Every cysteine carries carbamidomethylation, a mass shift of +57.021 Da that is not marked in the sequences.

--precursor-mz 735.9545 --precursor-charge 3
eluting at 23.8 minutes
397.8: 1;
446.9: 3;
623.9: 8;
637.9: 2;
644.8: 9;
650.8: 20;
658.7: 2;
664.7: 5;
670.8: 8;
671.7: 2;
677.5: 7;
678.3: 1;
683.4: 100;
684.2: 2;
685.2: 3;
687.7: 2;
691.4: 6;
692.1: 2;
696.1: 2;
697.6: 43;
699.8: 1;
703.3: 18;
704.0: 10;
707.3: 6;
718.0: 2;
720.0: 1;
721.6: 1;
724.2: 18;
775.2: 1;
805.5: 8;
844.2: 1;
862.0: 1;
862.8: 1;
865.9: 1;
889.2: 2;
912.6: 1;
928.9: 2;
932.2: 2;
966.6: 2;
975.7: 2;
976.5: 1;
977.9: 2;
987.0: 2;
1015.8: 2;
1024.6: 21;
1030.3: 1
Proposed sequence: GTPSSS[Phospho]PVS[Phospho]PQES[Phospho]PKHESK [70%] / GTPSS[Phospho]SPVS[Phospho]PQES[Phospho]PKHESK [15%] / GTPS[Phospho]SSPVS[Phospho]PQES[Phospho]PKHESK [5%]
The peaks do not settle the modification site.
Protein: Sorbin and SH3 domain-containing protein 1 (Sorbs1, Q62417)
Species: Mus musculus
Fragment assignments for the first candidate: y7^2 (446.9) | y10^2 (623.9) | y17-H3PO4^3 or y16^3 (650.8) | y17^3 (683.4) | precursor-H3PO4^3 (703.3) | y13^2 (805.5) | y17^2 (1024.6)

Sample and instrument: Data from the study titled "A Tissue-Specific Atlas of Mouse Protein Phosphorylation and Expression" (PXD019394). Species: Mus musculus. The sample: run type: fraction series; material: testis; extract: phosphopeptides, SCX-IMAC enrichment; fraction: 8. The digestion used trypsin. Instrument and fragmentation method: LTQ Orbitrap, CID. Fragments were measured at unit resolution, so match them within 0.5 m/z.